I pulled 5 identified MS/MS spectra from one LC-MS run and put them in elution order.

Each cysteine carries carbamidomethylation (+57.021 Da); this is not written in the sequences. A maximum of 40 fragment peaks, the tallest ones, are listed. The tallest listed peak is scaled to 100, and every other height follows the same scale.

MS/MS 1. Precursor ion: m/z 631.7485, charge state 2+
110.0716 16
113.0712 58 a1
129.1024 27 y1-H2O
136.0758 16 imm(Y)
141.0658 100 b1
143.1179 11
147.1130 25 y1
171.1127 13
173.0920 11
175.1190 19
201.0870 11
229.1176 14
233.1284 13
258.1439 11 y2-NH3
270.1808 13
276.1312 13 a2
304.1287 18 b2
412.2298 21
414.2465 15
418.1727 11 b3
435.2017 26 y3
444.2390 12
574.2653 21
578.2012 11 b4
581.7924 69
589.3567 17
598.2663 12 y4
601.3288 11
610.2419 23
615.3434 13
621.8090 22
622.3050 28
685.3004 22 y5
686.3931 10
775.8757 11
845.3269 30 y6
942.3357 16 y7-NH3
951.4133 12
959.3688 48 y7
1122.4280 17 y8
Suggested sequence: [+43.0058]-PYNCSYCQK (high, 99%)

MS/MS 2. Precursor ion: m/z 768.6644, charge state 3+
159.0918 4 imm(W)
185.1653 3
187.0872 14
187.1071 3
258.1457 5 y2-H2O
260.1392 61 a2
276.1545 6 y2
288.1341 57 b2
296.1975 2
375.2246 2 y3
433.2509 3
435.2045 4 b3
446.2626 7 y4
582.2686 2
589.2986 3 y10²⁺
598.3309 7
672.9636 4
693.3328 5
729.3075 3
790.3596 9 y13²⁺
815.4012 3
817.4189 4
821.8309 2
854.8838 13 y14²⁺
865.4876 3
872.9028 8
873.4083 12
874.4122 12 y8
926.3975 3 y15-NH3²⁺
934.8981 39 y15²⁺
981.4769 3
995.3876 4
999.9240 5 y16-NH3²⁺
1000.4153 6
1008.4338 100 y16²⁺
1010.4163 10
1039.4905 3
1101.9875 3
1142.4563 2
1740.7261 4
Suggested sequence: TWFCECNQRFPSEDAVEK picked at isotope +1 (fairly high, 90%)

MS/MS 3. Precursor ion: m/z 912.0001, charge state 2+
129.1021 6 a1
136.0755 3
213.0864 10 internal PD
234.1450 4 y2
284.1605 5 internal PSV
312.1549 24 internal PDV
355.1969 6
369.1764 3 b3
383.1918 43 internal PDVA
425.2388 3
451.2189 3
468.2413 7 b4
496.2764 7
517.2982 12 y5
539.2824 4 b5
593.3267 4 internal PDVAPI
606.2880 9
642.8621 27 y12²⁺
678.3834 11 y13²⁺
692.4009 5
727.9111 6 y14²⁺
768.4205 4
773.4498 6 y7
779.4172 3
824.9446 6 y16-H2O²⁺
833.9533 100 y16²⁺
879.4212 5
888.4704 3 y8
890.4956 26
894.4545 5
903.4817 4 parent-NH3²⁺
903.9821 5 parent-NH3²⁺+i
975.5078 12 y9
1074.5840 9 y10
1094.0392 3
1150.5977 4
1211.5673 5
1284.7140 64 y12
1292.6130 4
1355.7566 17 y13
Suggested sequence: [+43.0058]-IPDVAPIVSDQKPSVSK (high, 99%)

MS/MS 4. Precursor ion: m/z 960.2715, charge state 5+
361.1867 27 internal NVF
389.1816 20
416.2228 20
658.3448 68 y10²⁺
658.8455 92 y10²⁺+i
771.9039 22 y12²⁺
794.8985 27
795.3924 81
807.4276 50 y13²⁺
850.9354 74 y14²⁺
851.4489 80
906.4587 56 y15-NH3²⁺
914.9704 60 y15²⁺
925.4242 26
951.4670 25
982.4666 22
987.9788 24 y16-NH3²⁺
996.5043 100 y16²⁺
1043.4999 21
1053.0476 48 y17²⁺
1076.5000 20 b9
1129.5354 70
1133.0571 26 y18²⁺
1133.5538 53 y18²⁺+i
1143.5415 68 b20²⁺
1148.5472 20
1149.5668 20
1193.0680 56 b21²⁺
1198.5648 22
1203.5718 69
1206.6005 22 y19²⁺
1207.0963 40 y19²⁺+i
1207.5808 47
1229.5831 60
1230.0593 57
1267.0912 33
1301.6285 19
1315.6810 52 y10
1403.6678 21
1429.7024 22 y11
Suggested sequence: TFTSQHFVQTPNKPDVTNENVFCIYQSAINPPHYELIYQR picked at isotope +1 (fairly high, 90%)

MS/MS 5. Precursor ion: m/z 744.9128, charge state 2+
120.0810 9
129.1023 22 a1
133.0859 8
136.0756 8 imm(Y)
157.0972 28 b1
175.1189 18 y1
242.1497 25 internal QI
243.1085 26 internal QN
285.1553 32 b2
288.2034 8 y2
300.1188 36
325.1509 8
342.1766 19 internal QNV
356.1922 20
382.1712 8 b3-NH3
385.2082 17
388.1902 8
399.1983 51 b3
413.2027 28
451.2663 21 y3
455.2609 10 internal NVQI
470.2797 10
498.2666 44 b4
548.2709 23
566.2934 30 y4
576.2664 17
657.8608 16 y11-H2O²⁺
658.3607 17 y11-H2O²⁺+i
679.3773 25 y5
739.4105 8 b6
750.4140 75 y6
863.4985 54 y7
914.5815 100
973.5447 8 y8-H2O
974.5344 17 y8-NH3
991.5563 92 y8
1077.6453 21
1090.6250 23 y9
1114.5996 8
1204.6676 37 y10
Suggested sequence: [+43.0058]-LQNVQIALDYLR (high, 99%)

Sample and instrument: Species of origin: Homo sapiens. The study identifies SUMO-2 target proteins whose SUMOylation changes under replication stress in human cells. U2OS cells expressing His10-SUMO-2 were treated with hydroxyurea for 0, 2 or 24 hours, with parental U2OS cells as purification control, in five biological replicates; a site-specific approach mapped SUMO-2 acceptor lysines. Sample details: strain: U2OS; treatment: untreated; time: 0 h; extract: His10-SUMO-2 conjugate purification (denaturing). Digest: trypsin. Tandem mass spectra were obtained by HCD.